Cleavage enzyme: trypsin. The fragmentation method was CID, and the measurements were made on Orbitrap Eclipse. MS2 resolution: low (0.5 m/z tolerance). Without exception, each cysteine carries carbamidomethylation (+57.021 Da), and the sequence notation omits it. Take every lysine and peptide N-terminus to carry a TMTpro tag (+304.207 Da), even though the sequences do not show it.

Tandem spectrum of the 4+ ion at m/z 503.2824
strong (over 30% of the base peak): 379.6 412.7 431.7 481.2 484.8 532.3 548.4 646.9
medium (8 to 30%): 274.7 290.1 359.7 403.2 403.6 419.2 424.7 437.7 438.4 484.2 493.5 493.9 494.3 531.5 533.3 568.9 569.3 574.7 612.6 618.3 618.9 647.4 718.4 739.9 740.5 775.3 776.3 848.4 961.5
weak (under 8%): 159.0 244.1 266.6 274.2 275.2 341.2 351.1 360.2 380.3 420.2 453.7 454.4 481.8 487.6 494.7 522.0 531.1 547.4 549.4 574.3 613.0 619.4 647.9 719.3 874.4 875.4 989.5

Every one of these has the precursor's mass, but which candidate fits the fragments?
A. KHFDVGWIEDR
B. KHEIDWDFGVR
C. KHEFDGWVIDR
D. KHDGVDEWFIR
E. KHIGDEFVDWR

A

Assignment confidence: confident, 99%
Ion assignments: 290.1 y2 | 419.2 y3 | 532.3 y4 | 266.6 y4++ | 718.4 y5 | 359.7 y5++ | 775.3 y6 | 874.4 y7 | 989.5 y8 | 618.3 b5++ | 412.7 b5+++ | 646.9 b6++ | 431.7 b6+++ | 739.9 b7++ | 493.9 b7+++ | 531.5 b8+++ | 574.7 b9+++ | 437.7 y7++ or b2++ | 568.9 y9++ or b4++ | 159.0 imm W | 420.2 y3 isotope | 533.3 y4 isotope | 719.3 y5 isotope | 776.3 y6 isotope